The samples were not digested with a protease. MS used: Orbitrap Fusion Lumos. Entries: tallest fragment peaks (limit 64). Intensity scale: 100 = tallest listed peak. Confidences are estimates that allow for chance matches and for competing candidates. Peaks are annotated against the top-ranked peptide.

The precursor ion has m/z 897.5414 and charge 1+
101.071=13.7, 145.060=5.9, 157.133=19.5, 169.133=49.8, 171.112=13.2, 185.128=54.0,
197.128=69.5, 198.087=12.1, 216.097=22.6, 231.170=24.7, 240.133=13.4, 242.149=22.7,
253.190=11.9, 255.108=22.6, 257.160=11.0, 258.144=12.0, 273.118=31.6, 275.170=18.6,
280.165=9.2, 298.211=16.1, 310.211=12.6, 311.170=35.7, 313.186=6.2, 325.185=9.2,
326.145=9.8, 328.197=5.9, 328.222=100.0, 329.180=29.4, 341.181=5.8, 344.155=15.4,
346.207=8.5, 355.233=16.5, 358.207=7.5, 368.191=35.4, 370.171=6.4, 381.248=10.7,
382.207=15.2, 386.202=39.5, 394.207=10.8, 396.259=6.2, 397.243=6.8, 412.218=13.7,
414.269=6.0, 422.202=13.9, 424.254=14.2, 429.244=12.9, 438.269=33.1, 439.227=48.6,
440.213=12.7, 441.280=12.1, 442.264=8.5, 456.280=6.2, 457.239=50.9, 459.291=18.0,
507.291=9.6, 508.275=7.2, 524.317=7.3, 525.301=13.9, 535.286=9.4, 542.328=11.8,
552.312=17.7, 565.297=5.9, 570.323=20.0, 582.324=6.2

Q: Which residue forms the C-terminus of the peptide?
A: Residue: leucine or isoleucine (L/I).

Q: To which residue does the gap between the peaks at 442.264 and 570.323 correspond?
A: The separation is 128.059, consistent with glutamine (Q) at residue mass 128.059.

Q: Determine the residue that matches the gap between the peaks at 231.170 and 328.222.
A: The match is proline (P): gap 97.052, residue mass 97.053.

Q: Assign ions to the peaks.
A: 231.170 y2 | 328.222 y3 | 456.280 y4 | 185.128 b2 | 298.211 b3 | 355.233 b4 | 442.264 b5 | 570.323 b6 | 310.211 y3-H2O | 438.269 y4-H2O | 525.301 y5-H2O | 582.324 y6-H2O | 424.254 b5-H2O | 552.312 b6-H2O | 157.133 a2 | 414.269 a5 | 542.328 a6 | 240.133 internal IGS-H2O | 242.149 internal AIG | 255.108 internal GSQ-H2O | 258.144 internal IGS | 273.118 internal GSQ | 325.185 internal QPV | 329.180 internal AIGS | 370.171 internal GSQP | 386.202 internal IGSQ | 412.218 internal SQPV | 101.071 immonium Q

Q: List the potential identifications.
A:
#1 IAIGSQPVL, probability 0.99